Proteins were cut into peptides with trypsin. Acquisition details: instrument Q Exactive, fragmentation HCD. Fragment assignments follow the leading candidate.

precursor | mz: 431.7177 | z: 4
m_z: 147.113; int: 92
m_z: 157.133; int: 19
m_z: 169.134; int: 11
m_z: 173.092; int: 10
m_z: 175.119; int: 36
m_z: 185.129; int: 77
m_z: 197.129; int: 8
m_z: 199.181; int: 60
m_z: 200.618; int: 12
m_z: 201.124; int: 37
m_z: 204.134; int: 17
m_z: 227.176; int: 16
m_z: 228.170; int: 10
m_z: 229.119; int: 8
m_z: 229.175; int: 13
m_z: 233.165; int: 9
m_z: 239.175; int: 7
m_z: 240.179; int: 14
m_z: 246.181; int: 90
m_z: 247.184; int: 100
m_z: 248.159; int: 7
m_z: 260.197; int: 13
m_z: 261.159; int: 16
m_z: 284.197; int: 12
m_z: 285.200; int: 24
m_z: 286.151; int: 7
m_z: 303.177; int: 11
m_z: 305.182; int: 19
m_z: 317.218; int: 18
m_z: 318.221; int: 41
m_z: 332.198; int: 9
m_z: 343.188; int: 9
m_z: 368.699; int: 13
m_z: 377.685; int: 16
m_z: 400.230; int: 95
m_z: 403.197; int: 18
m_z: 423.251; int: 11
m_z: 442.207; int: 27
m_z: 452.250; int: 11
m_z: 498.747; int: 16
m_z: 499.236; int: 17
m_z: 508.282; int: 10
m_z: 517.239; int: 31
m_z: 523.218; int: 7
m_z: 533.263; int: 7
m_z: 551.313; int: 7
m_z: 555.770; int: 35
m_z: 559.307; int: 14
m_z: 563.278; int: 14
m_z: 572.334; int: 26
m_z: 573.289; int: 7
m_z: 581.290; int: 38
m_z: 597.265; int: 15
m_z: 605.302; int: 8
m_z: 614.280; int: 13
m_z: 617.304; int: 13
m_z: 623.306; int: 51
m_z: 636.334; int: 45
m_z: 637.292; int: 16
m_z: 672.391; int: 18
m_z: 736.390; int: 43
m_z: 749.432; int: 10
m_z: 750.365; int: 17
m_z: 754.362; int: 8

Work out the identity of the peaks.
- y1, 175.119
- y2, 303.177
- y3, 400.230
- y3++, 200.618
- b5, 617.304
- b6, 754.362
- b6++, 377.685
- b7++, 442.207
- b8++, 498.747
- b9++, 555.770
- b10++, 605.302
- y2-NH3, 286.151

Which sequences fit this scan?
SRFPEHELNVDPQR
Confidence in the match: 99%
Close rivals: none

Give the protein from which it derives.
Hypoxia up-regulated protein 1 (Hyou1, Q63617), residues 118 to 131.

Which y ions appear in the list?
y1, y2 and y3.

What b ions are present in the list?
b5, b6, b7, b8, b9 and b10.